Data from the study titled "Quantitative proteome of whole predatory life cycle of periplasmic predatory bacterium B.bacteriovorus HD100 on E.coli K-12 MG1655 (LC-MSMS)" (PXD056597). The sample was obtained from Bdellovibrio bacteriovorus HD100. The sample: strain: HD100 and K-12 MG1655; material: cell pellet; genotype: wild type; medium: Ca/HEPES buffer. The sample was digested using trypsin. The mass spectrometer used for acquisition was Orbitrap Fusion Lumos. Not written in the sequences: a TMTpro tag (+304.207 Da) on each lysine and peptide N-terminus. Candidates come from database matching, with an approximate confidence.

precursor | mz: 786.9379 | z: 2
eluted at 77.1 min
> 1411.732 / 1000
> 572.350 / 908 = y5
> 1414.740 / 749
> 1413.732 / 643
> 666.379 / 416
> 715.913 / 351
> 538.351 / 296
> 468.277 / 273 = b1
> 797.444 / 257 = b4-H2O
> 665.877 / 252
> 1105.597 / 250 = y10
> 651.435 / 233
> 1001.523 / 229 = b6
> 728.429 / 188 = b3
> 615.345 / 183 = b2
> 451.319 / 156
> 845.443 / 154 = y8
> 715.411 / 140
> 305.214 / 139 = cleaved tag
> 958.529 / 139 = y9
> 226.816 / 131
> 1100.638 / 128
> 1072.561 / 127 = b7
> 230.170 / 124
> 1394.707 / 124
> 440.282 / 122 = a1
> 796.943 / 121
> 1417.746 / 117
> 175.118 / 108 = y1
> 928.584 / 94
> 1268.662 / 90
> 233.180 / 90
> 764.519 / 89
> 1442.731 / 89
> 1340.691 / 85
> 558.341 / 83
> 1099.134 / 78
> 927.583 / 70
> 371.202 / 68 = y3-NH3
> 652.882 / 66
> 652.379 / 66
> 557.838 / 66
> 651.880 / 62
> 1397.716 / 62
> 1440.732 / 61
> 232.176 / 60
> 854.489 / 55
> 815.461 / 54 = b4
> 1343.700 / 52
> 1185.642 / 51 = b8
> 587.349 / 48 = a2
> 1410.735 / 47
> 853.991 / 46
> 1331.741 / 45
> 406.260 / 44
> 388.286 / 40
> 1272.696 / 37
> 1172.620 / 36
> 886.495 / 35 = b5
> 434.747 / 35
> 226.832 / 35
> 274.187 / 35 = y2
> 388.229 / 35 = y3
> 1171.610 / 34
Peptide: YFISADALNVR
P(correct): 99%
Other possibilities: none
Modified residues: only the fixed ones | Elemental formula: C66[13C]7H114N16[15N]2O20 | Calculated monoisotopic mass: 1571.8632 Da | Intensity explained: 34% | Backbone bonds with an ion: 10 of 10 | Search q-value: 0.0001 | From protein: YkuD domain-containing protein (Bd1176, Q6MNR2) | Protein positions: 57-67 | Taxon: Bdellovibrio bacteriovorus | Observed mass: 1571.861 Da